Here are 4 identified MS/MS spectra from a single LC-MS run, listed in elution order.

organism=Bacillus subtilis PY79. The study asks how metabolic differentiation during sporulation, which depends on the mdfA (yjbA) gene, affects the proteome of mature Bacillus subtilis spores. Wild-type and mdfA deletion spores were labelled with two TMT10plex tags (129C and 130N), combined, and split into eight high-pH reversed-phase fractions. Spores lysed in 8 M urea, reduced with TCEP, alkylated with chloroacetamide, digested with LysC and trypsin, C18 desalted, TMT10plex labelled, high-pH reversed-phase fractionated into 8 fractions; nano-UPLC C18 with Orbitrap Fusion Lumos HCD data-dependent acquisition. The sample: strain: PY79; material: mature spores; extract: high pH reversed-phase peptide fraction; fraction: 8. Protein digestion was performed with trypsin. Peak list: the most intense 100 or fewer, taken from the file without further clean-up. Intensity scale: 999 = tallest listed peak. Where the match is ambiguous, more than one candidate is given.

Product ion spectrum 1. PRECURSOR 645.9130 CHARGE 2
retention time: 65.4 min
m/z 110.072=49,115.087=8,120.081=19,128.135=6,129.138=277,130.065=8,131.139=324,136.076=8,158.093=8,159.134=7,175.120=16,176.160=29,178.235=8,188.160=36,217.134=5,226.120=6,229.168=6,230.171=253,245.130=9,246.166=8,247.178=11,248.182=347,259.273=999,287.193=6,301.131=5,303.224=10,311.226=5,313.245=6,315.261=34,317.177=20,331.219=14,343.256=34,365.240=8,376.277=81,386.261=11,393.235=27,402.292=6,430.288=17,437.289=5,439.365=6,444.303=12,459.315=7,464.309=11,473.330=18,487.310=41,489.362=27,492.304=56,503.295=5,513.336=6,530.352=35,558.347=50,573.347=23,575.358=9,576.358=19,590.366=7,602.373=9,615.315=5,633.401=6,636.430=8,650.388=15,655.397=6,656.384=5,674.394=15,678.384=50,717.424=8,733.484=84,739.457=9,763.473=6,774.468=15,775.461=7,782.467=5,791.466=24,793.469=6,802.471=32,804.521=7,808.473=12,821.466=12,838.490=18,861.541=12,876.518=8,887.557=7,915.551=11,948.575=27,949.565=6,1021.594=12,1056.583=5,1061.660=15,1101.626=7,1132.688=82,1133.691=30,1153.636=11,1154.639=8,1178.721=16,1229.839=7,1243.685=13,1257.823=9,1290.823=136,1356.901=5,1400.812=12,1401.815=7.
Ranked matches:
* [+229.1629]-LSGAPFIK[+229.1629] - almost certain, 99%
Theoretical neutral mass: 1289.8113 Da | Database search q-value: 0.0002 | Residues whose order the peaks leave open: none
Peak identities:
376.277 → y1
489.362 → y2
636.430 → y3
733.484 → y4
804.521 → y5
861.541 → y6
948.575 → y7
343.256 → b1
430.288 → b2
487.310 → b3
558.347 → b4
655.397 → b5
802.471 → b6
915.551 → b7
315.261 → a1
402.292 → a2
459.315 → a3
530.352 → a4
887.557 → a7
1290.823 → precursor
120.081 → Imm-F
230.171 → tag ion
128.135 → tag reporter
129.138 → tag reporter
131.139 → tag reporter

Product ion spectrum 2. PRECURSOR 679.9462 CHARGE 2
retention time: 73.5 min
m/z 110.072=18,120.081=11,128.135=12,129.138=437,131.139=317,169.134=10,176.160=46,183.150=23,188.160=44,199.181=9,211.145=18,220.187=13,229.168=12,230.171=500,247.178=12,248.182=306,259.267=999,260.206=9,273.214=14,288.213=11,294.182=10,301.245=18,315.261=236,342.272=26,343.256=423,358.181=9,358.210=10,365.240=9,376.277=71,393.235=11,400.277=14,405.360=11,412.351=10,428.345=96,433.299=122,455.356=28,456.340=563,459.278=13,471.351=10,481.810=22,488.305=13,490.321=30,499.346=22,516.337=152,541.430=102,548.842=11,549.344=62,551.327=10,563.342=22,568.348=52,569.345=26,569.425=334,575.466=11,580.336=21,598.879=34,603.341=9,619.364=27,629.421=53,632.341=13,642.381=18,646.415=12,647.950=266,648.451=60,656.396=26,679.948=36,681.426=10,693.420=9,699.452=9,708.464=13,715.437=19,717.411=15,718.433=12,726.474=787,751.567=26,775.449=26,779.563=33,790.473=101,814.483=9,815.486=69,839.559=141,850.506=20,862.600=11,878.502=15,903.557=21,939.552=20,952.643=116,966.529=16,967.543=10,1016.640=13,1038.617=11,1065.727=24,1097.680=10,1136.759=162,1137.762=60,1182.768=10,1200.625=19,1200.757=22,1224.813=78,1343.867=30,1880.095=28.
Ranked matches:
* [+229.1629]-IIIPLM[+15.9949]GK[+229.1629] - almost certain, 99%
Theoretical neutral mass: 1357.8773 Da | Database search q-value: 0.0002 | Residues whose order the peaks leave open: none
Peak identities:
376.277 → y1
433.299 → y2
580.336 → y3
693.420 → y4
790.473 → y5
903.557 → y6
1016.640 → y7
343.256 → b1
456.340 → b2
569.425 → b3
779.563 → b5
516.337 → y3-CH4SO
629.421 → y4-CH4SO
726.474 → y5-CH4SO
839.559 → y6-CH4SO
952.643 → y7-CH4SO
862.600 → b6-CH4SO
315.261 → a1
428.345 → a2
541.430 → a3
751.567 → a5
647.950 → precursor-CH4SO++
679.948 → precursor++
358.181 → internal PLM[+15.9949]
230.171 → tag ion
128.135 → tag reporter
129.138 → tag reporter
131.139 → tag reporter
648.451 → precursor-CH4SO++ isotope

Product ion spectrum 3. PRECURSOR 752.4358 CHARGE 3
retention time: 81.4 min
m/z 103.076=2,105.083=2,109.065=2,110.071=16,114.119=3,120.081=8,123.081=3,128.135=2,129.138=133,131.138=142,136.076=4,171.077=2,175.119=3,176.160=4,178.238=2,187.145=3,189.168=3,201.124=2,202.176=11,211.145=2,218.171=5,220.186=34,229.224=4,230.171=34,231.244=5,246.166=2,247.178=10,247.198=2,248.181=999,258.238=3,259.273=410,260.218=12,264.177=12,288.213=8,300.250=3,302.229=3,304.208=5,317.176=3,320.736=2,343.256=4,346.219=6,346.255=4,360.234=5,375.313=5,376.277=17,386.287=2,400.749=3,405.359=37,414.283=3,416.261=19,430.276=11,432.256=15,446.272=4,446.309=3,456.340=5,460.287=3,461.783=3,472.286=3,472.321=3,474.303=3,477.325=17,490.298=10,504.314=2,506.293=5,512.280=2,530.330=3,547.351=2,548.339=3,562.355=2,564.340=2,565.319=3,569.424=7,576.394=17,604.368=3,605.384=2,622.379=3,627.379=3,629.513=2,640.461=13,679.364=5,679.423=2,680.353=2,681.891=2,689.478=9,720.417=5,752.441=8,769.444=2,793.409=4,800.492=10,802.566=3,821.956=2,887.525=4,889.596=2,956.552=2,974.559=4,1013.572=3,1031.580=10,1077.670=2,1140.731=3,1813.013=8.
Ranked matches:
* [+229.1629]-ILLAC[+57.0215]SSGM[+15.9949]STSLLVTK[+229.1629] - highly likely, 90%
Theoretical neutral mass: 2254.2682 Da | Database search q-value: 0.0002 | Residues whose order the peaks leave open: S10-T11
Peak identities:
376.277 → y1
477.325 → y2
576.394 → y3
689.478 → y4
802.566 → y5
889.596 → y6
1077.670 → y8
343.256 → b1
456.340 → b2
569.424 → b3
640.461 → b4
800.492 → b5
887.525 → b6
974.559 → b7
1031.580 → b8
530.330 → y8-H2O++
956.552 → b7-H2O
1013.572 → b8-H2O
230.171 → tag ion
128.135 → tag reporter
129.138 → tag reporter
131.138 → tag reporter

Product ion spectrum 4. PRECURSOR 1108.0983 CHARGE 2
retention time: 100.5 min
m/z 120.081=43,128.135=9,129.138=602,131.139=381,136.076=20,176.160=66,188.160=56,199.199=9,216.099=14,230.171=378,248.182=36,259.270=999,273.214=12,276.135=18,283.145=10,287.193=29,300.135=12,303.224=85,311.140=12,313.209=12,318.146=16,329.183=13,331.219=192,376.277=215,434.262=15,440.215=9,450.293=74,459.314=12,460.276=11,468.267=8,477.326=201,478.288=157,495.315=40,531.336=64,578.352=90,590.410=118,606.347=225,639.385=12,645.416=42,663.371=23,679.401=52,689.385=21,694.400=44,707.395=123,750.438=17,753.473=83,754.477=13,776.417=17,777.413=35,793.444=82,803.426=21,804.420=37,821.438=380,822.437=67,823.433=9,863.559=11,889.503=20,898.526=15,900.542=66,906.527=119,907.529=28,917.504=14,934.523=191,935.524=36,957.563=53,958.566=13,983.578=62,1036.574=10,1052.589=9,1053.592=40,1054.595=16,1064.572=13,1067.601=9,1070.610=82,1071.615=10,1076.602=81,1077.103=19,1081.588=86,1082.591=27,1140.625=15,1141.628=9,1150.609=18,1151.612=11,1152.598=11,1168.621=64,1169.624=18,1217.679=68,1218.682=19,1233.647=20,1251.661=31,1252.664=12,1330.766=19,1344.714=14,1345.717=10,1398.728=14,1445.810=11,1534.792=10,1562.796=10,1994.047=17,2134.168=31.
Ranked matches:
* [+229.1629]-TFQTNIFSM[+15.9949]FYLTK[+229.1629] - almost certain, 99%
Theoretical neutral mass: 2214.1801 Da | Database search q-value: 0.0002 | Residues whose order the peaks leave open: none
Peak identities:
376.277 → y1
477.326 → y2
590.410 → y3
753.473 → y4
900.542 → y5
331.219 → b1
478.288 → b2
606.347 → b3
707.395 → b4
821.438 → b5
934.523 → b6
1081.588 → b7
1168.621 → b8
459.314 → y2-H2O
983.578 → y6-CH4SO
1070.610 → y7-CH4SO
1217.679 → y8-CH4SO
1330.766 → y9-CH4SO
460.276 → b2-H2O
689.385 → b4-H2O
803.426 → b5-H2O
804.420 → b5-NH3
917.504 → b6-NH3
1064.572 → b7-NH3
1150.609 → b8-H2O
1251.661 → b9-CH4SO
1398.728 → b10-CH4SO
303.224 → a1
450.293 → a2
578.352 → a3
679.401 → a4
793.444 → a5
906.527 → a6
1053.592 → a7
1140.625 → a8
216.099 → internal TN
276.135 → internal FQ
283.145 → internal FY-CO
311.140 → internal FY
329.183 → internal TNI
120.081 → Imm-F
136.076 → Imm-Y
230.171 → tag ion
128.135 → tag reporter
129.138 → tag reporter
131.139 → tag reporter
754.477 → y4 isotope
822.437 → b5 isotope
823.433 → b5 2nd isotope
907.529 → a6 isotope
935.524 → b6 isotope
1054.595 → a7 isotope
1071.615 → y7-CH4SO isotope
1082.591 → b7 isotope
1141.628 → a8 isotope
1151.612 → b8-H2O isotope
1169.624 → b8 isotope
1218.682 → y8-CH4SO isotope
1252.664 → b9-CH4SO isotope